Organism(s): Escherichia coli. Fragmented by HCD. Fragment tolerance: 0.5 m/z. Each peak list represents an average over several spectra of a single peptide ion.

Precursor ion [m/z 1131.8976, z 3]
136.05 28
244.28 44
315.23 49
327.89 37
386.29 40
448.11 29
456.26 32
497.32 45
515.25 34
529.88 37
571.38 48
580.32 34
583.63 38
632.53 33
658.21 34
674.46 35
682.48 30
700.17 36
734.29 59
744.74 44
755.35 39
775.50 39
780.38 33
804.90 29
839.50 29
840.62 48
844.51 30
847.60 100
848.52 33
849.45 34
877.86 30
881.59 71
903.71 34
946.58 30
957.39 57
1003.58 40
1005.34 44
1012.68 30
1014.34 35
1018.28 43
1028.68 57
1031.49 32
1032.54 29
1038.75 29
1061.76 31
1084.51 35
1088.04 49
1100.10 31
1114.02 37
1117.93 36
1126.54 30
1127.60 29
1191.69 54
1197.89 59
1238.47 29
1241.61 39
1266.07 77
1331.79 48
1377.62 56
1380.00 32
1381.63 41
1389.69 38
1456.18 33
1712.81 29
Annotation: 244.28 is y2 +PK, 315.23 is y3 +A, 386.29 is y4 +A, 571.38 is y6 +GQ, 734.29 is y7 +Y, 847.60 is y8 +I, 946.58 is y9 +V, 1191.69 is y11 +MN, 1377.62 is y13 +N(deam)A, 1012.68 is y19^2, 136.05 is immonium Y, 848.52 is y8+i
Match: WTSTAIITQPDVGQIAGYNN(deam)AMNVIYGQAAPK
Confidence: 45%
Competing matches: WTSTAIITQPDVGQIAGYNNAMN(deam)VIYGQAAPK (30%); WTSTAIITQPDVGQIAGYN(deam)NAMNVIYGQAAPK (15%)
Same sequence; the site is what is uncertain.
Protein: Chain length determinant protein (wzzB, P76372); Protein's organism: Escherichia coli